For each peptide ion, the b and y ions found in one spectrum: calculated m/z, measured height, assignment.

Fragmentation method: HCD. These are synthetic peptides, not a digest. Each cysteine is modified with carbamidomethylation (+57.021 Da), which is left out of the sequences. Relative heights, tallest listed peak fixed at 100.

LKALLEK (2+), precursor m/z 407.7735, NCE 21
573.361 : 100 y5
351.231 : 23 y6++
242.186 : 19 b2
701.456 : 17 y6
147.113 : 7 y1
502.324 : 7 y4
389.239 : 5 y3
276.155 : 4 y2
668.434 : 4 b6
313.223 : 3 b3
426.307 : 2 b4
539.392 : 2 b5

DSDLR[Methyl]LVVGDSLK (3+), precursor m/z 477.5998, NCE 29
614.867 : 100 y11++
618.346 : 75 y6
557.353 : 60 y10++
519.277 : 49 y5
714.378 : 33 b6
658.383 : 28 y12++
601.294 : 18 b5
347.229 : 17 y3
147.113 : 16 y1
203.066 : 16 b2
500.811 : 16 y9++
813.446 : 13 b7
717.414 : 10 y7
260.197 : 5 y2
357.693 : 5 b6++
462.256 : 4 y4
830.498 : 4 y8
309.676 : 3 y6++

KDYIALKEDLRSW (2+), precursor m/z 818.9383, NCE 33
561.314 : 100 y4
1117.600 : 75 y9
933.479 : 50 y7
1046.563 : 42 y8
805.384 : 33 y6
244.129 : 32 b2
407.193 : 28 b3
591.314 : 20 b5
1230.684 : 19 y10
697.377 : 17 y11++
520.277 : 15 b4
704.398 : 13 b6
1076.562 : 10 b9
1393.747 : 10 y11
754.891 : 9 y12++
1508.774 : 9 y12
559.304 : 8 y9++
448.230 : 7 y3
292.129 : 5 y2
615.846 : 5 y10++
673.377 : 5 b11++
467.243 : 4 y7++
832.493 : 4 b7
523.785 : 3 y8++
205.097 : 2 y1
716.893 : 2 b12++
961.535 : 2 b8

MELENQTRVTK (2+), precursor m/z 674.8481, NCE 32
261.090 : 100 b2
846.479 : 50 y7
975.522 : 45 y8
544.807 : 42 y9++
1088.606 : 40 y9
604.378 : 21 y5
374.174 : 20 b3
248.160 : 18 y2
609.328 : 17 y10++
732.436 : 16 y6
147.113 : 14 y1
488.265 : 9 y8++
503.330 : 9 y4
1002.467 : 9 b8
1217.648 : 9 y10
1101.536 : 7 b9
347.229 : 6 y3
423.743 : 6 y7++
501.737 : 6 b8++
1202.583 : 6 b10
503.217 : 5 b4
551.271 : 2 b9++
601.795 : 2 b10++
617.260 : 2 b5
745.319 : 1 b6

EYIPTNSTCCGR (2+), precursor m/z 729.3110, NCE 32
1052.425 : 100 y9
293.113 : 47 b2
526.716 : 31 y9++
854.324 : 20 y7
955.372 : 20 y8
740.281 : 12 y6
653.249 : 7 y5
552.202 : 6 y4
175.119 : 5 y1
583.258 : 3 y10++
1165.509 : 3 y10
392.171 : 2 y3
406.197 : 2 b3

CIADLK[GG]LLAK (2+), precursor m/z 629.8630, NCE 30
985.604 : 100 y8
914.567 : 36 y7
274.122 : 33 b2
799.540 : 20 y6
686.456 : 17 y5
147.113 : 16 y1
218.150 : 16 y2
345.159 : 13 b3
444.318 : 11 y4
460.186 : 10 b4
331.234 : 8 y3
815.408 : 5 b6
493.306 : 4 y8++
1041.576 : 4 b8

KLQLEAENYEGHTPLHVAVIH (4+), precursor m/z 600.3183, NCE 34
156.077 : 100 y1
269.161 : 23 y2
439.266 : 18 y4
885.531 : 15 y8
926.494 : 15 b8
596.301 : 14 y16+++
683.409 : 14 b6
812.451 : 13 b7
538.335 : 11 y5
590.833 : 11 y11++
612.372 : 10 b5
757.368 : 10 b13++
862.436 : 9 b15++
338.200 : 8 y6++
370.245 : 8 b3
483.329 : 8 b4
368.229 : 6 y3
620.979 : 6 b16+++
675.394 : 6 y6
493.793 : 5 y9++
655.354 : 5 y12++
736.886 : 5 y13++
443.269 : 4 y8++
677.681 : 4 b18+++
242.186 : 3 b2
394.224 : 3 y11+++
654.002 : 3 b17+++
793.907 : 3 y14++
858.429 : 3 y15++
958.469 : 3 y17++
986.578 : 3 y9
375.217 : 2 y10+++
491.593 : 2 y13+++
893.947 : 2 y16++
394.742 : 1 y7++